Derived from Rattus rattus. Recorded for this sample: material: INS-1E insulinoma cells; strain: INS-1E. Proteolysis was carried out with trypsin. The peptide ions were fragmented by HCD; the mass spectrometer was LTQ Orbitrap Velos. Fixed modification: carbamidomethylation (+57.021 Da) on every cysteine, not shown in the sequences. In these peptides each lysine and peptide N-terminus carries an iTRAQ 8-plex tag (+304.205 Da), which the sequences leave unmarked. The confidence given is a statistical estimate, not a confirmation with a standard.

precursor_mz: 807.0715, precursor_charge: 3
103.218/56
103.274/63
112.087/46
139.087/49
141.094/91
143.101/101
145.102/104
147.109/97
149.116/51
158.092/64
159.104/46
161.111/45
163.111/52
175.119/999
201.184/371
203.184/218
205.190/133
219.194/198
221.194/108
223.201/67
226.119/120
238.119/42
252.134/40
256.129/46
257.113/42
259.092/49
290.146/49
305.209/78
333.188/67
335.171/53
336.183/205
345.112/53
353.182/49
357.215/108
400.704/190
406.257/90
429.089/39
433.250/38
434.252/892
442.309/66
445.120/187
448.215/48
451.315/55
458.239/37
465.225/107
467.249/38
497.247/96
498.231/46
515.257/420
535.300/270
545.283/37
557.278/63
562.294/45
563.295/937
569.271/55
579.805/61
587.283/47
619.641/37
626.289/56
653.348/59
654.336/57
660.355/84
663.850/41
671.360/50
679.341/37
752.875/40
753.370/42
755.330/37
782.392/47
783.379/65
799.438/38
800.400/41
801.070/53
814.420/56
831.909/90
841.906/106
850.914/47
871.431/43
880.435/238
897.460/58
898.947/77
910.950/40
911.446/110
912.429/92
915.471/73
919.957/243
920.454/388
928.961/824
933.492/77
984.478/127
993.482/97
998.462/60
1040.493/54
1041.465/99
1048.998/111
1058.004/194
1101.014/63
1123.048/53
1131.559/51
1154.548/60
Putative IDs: {"EEPPGTFSVIEEERPQDR": "almost certain, 99%"}
Molecular formula: C97[13C]7H163N28[15N]O37 | Monoisotopic mass: 2418.1970 Da | Error: -1.8 ppm | Share of listed intensity explained: 66% | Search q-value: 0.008 | Residues whose order the peaks leave open: S8-E11, P15-Q16
Ions assigned:
175.119,y_1
563.295,b_2
434.252,b_1
928.961,y_16²⁺
515.257,y_4
920.454,y_16-NH3²⁺
535.300,a_2
919.957,y_16-H2O²⁺
880.435,y_15²⁺
336.183,y_5²⁺
400.704,y_6²⁺
984.478,y_17-H2O²⁺
226.119,int PQ
465.225,y_7²⁺
1041.465,y_8-NH3
993.482,y_17²⁺
497.247,y_4-H2O
831.909,y_14²⁺
406.257,a_1
660.355,b_3
305.209,cleaved tag
915.471,b_6
783.379,y_6-NH3
158.092,y_1-NH3
1154.548,y_9-NH3
653.348,y_5-H2O
897.460,b_6-H2O
654.336,y_5-NH3
814.420,b_5
801.070,precursor-H2O³⁺
1123.048,b_17²⁺
1131.559,b_8-H2O
671.360,y_5
353.182,int PPGT
290.146,y_2
259.092,int EE
587.283,y_15³⁺
782.392,y_6-H2O
112.087,imm R-NH3
498.231,y_4-NH3
256.129,int PGT
871.431,y_15-H2O²⁺
753.370,y_12²⁺ M+1
238.119,int PGT-H2O
800.400,y_6
752.875,y_12²⁺
252.134,int PPG
619.641,y_16³⁺
679.341,y_11²⁺
545.283,b_2-H2O